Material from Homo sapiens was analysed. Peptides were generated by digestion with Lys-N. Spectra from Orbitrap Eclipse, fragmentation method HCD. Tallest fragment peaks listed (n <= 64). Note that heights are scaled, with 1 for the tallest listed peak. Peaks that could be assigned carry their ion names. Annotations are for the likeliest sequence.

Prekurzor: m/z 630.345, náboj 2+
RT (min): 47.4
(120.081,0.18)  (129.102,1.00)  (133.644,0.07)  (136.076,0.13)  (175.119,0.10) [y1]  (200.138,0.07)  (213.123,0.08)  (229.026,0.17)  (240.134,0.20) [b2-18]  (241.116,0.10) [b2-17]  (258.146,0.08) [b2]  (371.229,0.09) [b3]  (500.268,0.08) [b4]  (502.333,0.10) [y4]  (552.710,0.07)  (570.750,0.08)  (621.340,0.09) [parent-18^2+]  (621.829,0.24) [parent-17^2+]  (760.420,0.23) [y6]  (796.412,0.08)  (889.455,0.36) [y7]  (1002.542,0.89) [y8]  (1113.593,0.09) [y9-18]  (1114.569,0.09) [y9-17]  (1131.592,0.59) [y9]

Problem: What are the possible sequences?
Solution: KELEEEITLR, 0.99

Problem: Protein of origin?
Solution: Rho-associated protein kinase 2 (ROCK2, O75116), residues 482 to 491.